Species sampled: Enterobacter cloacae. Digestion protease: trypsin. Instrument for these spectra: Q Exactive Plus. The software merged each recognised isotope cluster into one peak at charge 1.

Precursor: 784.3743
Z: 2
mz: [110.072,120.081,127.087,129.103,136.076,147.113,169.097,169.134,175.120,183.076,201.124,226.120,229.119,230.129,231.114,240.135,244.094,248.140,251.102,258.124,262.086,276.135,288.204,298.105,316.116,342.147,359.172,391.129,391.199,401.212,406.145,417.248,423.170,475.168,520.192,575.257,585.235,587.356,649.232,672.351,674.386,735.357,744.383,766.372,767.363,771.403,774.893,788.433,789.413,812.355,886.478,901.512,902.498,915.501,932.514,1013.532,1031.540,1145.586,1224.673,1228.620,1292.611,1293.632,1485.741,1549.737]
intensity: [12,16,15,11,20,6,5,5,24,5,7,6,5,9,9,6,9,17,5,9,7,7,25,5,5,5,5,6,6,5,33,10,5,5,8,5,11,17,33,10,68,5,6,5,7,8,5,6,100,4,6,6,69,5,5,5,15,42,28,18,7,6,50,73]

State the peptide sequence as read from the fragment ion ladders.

At charge 2+, a precursor m/z of 784.3743 gives a neutral mass of 1566.734 Da.

Reading from the C-terminal end, the y series starts at water plus a proton (19.018):
y1 175.120: +156.102 = R
y2 288.204: +113.084 = L/I
y3 417.248: +129.044 = E
y5 587.356: +170.108 = a gap, perhaps A + V, or G + L/I
y6 674.386: +87.030 = S
y7 789.413: +115.027 = a mass that would fit D
y8 902.498: +113.085 = L/I
y9 1031.540: +129.042 = E
y10 1145.586: +114.046 = N
y11 1292.611: +147.025 = M(+15.99)
Remaining mass between the last y ion and MH+: 275.13 = a gap, perhaps F + Q, or K + M(+15.99)

Series: b; read from: N-terminus; start: a proton (1.007):
b2 276.135: +275.128 = a gap, perhaps F + Q, or K + M(+15.99)
b3 423.170: +147.035 = M(+15.99)

Putting the steps together: [275.128]M(ox)NEL[115.027]S[170.108]ELR. This is not a full sequence. Leu and Ile weigh the same, so both are written L.

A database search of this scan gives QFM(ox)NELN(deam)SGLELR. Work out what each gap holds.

QF weighs 275.127, for the gap of 275.128.
N(deam) weighs 115.027, for the gap of 115.027.
GL weighs 170.106, for the gap of 170.108.
Peptide mass: 1566.735 Da (calculated).

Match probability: 99%
Fragment ions: imm F (120.08); y1 (175.12); internal LN(deam)-CO (201.12); internal LN(deam) (229.12); internal NE (244.09); a2 (248.14); b2-H2O (258.12); internal M(ox)N (262.09); b2 (276.14); y2 (288.20); b3-CH4SO (359.17); internal M(ox)NE (391.13); b3-NH3 (406.15); y3 (417.25); b3 (423.17); b4-NH3 (520.19); y5 (587.36); b5-NH3 (649.23); y6 (674.39); y7-H2O (771.40); y7 (789.41); y8 (902.50); y9-H2O (1013.53); y9 (1031.54); y10 (1145.59); y11-CH4SO (1228.62); y11 (1292.61)